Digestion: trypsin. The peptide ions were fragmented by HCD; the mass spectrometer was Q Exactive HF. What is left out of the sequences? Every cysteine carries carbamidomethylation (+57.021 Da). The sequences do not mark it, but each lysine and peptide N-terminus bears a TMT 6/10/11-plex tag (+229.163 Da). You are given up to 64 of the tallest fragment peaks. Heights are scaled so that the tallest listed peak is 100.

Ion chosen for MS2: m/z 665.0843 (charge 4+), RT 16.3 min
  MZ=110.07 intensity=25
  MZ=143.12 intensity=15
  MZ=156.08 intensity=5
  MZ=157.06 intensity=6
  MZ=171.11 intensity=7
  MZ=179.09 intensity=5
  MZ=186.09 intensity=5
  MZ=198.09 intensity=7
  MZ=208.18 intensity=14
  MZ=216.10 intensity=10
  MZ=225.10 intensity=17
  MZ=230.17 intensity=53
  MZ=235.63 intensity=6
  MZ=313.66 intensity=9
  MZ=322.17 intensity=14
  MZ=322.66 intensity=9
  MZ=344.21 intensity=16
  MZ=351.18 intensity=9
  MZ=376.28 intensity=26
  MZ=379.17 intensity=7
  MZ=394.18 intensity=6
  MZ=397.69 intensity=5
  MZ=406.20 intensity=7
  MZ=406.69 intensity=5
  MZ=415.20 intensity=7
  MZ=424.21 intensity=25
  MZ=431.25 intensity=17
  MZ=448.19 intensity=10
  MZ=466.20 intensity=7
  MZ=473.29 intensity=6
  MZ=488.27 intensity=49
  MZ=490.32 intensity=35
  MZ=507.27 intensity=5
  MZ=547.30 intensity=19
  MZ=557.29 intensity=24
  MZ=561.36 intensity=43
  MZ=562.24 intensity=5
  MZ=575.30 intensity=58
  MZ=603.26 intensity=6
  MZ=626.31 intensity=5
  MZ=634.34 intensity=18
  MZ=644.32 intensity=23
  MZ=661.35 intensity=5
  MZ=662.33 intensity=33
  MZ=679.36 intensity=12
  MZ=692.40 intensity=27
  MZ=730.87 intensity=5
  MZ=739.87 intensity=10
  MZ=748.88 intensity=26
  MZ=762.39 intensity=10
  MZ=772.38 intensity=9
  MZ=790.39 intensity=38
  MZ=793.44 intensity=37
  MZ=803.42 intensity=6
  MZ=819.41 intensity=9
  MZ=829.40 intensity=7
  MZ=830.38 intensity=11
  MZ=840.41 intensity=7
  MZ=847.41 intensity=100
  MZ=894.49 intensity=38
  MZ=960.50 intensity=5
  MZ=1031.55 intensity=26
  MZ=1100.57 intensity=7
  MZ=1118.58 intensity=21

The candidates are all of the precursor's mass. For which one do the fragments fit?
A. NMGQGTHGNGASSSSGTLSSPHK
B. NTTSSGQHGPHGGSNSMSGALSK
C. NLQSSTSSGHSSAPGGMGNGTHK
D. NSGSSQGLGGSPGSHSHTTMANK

Option: D; peptide: NSGSSQGLGGSPGSHSHTTMANK.

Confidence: firm, 99%
Fragment matches:
- y1 +K, 376.28
- y2 +N, 490.32
- y3 +A, 561.36
- y4 +M, 692.40
- y5 +T, 793.44
- y6 +T, 894.49
- y7 +H, 1031.55
- y8 +S, 1118.58
- y12^2, 748.88
- b1 +N, 344.21
- b2 +S, 431.25
- b3 +G, 488.27
- b4 +S, 575.30
- b5 +S, 662.33
- b6 +Q, 790.39
- b7 +G, 847.41
- b8 +L, 960.50
- y2-NH3, 473.29
- y7-H2O^2, 507.27
- y8-H2O, 1100.57
- y12-H2O^2, 739.87
- y15-H2O^2, 840.41
- b4-H2O, 557.29
- b5-H2O, 644.32
- b6-H2O, 772.38
- b7-H2O, 829.40
- b7-NH3, 830.38
- a4, 547.30
- a5, 634.34
- a6, 762.39
- a7, 819.41
- internal-GL-CO, 143.12
- internal-GL, 171.11
- internal-QG, 186.09
- internal-SQ-H2O, 198.09
- internal-SQ, 216.10
- internal-SH, 225.10
- internal-PGSH, 379.17
- internal-PGSHS, 466.20
- internal-PGSHSH, 603.26
- imm. H, 110.07
- whole tag, 230.17